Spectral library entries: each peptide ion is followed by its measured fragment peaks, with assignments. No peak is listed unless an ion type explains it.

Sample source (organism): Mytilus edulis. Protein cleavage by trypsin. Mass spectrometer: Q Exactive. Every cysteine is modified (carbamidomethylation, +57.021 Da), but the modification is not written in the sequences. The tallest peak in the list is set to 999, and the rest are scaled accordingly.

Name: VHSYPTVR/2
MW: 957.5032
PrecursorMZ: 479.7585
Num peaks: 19
70.065 220 immonium P
72.081 195 immonium V
110.071 999 immonium H
136.075 58 immonium Y
158.092 86 y1-NH3
175.118 372 y1
209.139 176 a2
225.098 129 internal-HS
237.134 531 b2
257.160 52 y2-NH3
306.155 63 b3-H2O
324.165 57 b3
421.219 266 y7-H2O++
430.224 199 y7++
455.262 120 y4-NH3
472.286 217 y4
635.350 222 y5
704.366 55 y6-H2O
722.381 895 y6
Assignment confidence: 99%

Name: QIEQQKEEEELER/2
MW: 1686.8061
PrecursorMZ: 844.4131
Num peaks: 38
175.119 222 y1
214.155 290 a2
224.139 117 b2-H2O
225.122 105 b2-NH3
240.097 168 internal-EQ-H2O
242.149 45 b2
257.124 46 internal-QQ
258.108 62 internal-EQ
304.160 33 y2
353.182 42 b3-H2O
354.163 37 b3-NH3
371.191 50 b3
417.244 163 y3
482.219 42 b4-NH3
499.254 51 b4
546.287 145 y4
609.303 37 b5-H2O
610.283 46 b5-NH3
627.307 30 b5
650.314 55 y10-H2O++
650.808 144 y10-NH3++
659.308 41 y10++
675.329 198 y5
780.370 59 y12++
804.372 330 y6
835.403 313 prec-H2O++
835.903 999 prec-NH3++
915.405 60 y7-H2O
933.415 541 y7
1061.506 409 y8
1171.565 42 y9-H2O
1172.539 177 y9-NH3
1189.558 265 y9
1300.599 129 y10-NH3
1317.625 188 y10
1318.634 194 y10 iso1
1446.670 286 y11
1447.666 327 y11 iso1
Assignment confidence: 99%

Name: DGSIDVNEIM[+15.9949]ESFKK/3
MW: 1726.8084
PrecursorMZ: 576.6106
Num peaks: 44
120.080 340 immonium F
129.102 850 y1-H2O
130.086 193 y1-NH3
145.060 383 a2
147.113 384 y1
173.055 630 b2
173.128 728 internal-SI-CO
183.112 130 internal-SI-H2O
187.107 999 internal-DV-CO
201.123 336 internal-SI
215.102 270 internal-DV
216.098 183 internal-NE-CO
226.081 165 internal-NE-H2O
229.117 272 internal-ID
232.091 263 a3
242.076 332 b3-H2O
244.092 410 internal-NE
260.087 471 b3
275.207 254 y2
276.170 200 internal-FK
277.084 206 internal-M[+15.9949]E
316.150 285 internal-SID
329.143 214 internal-DVN
357.174 141 internal-NEI
422.275 207 y3
458.185 345 internal-DVNE
509.309 420 y4
539.277 141 y9-CH4SO++
571.278 476 y9++
620.336 147 y5-H2O
620.812 169 y10++
621.322 170 y5-NH3
638.350 478 y5
678.326 536 y11++
721.385 657 y6-CH4SO
785.384 885 y6
812.336 129 b8-H2O
834.467 553 y7-CH4SO
898.467 581 y7
963.517 308 y8-CH4SO
1009.498 140 y8-H2O
1027.507 323 y8
1077.553 581 y9-CH4SO
1141.552 636 y9
Assignment confidence: 99%

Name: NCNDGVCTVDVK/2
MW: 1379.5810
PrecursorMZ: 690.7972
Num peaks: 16
129.102 741 y1-H2O
130.086 392 y1-NH3
133.042 327 immonium C(cam)
147.112 999 y1
246.180 705 y2
247.085 89 a2
258.052 162 b2-NH3
275.080 518 b2
361.206 455 y3
460.277 166 y4
476.176 375 internal-CTVD
561.320 256 y5
721.352 684 y6
877.444 486 y8
992.474 438 y9
1106.505 452 y10
Assignment confidence: 99%

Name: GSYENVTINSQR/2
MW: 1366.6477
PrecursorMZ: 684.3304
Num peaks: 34
102.055 33 immonium E
136.075 856 immonium Y
158.092 35 y1-NH3
175.118 167 y1
216.097 37 internal-SQ
226.081 40 internal-EN-H2O
244.092 46 internal-EN
265.118 60 internal-YE-CO
280.128 30 a3
286.149 52 y2-NH3
290.112 147 b3-H2O
293.112 134 internal-YE
303.177 203 y2
308.123 40 b3
390.207 83 y3
407.155 62 internal-YEN
409.171 40 a4
437.166 30 b4
487.224 86 y4-NH3
504.252 268 y4
533.197 34 b5-H2O
534.180 47 b5-NH3
617.334 228 y5
633.251 32 b6-NH3
650.274 37 b6
700.376 30 y6-H2O
701.355 79 y6-NH3
718.382 999 y6
817.450 290 y7
914.463 76 y8-NH3
931.494 438 y8
1042.515 46 y9-H2O
1043.509 59 y9-NH3
1060.536 173 y9
Assignment confidence: 99%

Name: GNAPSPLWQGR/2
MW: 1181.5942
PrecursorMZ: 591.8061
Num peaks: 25
84.045 338 immonium Q-NH3
86.097 999 immonium L/I
101.071 199 immonium Q
141.102 61 internal-AP-CO
155.044 91 b2-NH3
157.097 179 internal-PS-CO
159.091 71 immonium W
167.081 62 internal-PS-H2O
169.097 106 internal-AP
172.071 506 b2
175.118 246 y1
183.148 139 internal-PL-CO
185.092 183 internal-PS
211.144 82 internal-PL
232.140 78 y2
243.108 81 b3
360.197 109 y3
378.710 243 y6++
470.751 62 y8++
546.278 322 y4
620.297 219 b7-NH3
659.360 92 y5
756.413 589 y6
843.449 320 y7
940.502 590 y8
Assignment confidence: 99%